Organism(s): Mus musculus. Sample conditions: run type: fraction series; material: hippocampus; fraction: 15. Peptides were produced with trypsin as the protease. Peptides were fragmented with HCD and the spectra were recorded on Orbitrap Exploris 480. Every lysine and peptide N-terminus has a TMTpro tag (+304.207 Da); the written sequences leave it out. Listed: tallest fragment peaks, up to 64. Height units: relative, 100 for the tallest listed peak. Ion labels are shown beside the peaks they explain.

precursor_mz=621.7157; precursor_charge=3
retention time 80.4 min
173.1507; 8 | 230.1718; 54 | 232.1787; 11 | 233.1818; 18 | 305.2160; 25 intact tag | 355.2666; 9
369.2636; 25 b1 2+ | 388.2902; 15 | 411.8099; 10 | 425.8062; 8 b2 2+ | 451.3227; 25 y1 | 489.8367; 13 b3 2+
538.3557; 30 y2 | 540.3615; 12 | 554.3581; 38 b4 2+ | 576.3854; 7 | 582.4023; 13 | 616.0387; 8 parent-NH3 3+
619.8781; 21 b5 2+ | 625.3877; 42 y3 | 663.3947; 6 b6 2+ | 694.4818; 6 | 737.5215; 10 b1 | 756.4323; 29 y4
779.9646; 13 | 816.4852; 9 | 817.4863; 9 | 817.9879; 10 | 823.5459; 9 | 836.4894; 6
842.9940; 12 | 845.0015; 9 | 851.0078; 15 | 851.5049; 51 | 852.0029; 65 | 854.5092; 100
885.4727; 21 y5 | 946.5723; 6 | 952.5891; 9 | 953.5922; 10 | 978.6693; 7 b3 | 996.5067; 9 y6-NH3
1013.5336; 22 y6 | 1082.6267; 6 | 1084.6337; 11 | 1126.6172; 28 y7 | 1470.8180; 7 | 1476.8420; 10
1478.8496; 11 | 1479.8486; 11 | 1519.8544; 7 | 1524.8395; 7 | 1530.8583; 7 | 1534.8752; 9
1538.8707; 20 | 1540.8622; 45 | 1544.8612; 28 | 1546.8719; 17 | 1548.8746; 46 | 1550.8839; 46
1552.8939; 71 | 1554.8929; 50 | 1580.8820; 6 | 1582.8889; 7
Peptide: KLQEMSSK (confidence 99%)
Mass error: +7.3 ppm
Cleavages seen: 7 of 7
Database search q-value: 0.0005
Protein match: Fatty acid synthase (Fasn, P19096)
Residues: 2180-2187
Organism: Mus musculus